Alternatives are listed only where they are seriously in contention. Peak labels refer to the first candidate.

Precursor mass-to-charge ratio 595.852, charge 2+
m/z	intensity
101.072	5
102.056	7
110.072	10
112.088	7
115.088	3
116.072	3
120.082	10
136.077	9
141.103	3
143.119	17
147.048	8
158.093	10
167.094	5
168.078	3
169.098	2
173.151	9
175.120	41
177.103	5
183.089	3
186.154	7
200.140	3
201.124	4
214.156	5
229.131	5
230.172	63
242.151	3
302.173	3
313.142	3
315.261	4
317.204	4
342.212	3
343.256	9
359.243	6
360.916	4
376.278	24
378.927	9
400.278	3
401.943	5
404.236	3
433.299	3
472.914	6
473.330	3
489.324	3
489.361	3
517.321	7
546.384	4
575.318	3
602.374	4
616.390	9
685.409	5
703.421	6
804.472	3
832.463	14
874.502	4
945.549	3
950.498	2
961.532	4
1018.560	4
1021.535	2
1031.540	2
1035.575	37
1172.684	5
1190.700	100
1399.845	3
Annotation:
y1 175.120
y3 359.243
y5 575.318
y8 874.502
b1 317.204
b2 404.236
b3 517.321
b4 616.390
b5 703.421
b6 832.463
b7 945.549
y1-NH3 158.093
y2-NH3 229.131
y3-NH3 342.212
b5-H2O 685.409
a3 489.324
a6 804.472
parent 1190.700
immonium E 102.056
immonium R-NH3 112.088
cleaved tag 230.172
Putative IDs:
- (+229.16)-SSLVSEIAR | confident, 99%
Mods: a TMT 6/10/11-plex tag on the N-terminus | Elemental formula: C48[13C]4H92N13[15N]O17 | Intensity explained: 53% | Backbone bonds with an ion: 8 of 8 | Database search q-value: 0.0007 | Protein: Peptide chain release factor 3 (prfC, Q0JY21) | Position in protein: 2-10 | Species: Cupriavidus necator | Residues the ladder does not order: none

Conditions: The sample analysed here came from Cupriavidus necator H16. The sample: strain: H16; material: cells. The protease here was trypsin. Instrument for these spectra: Q Exactive. These are deconvoluted peaks, so an ion of higher charge, the precursor included, can appear at its 1+ m/z.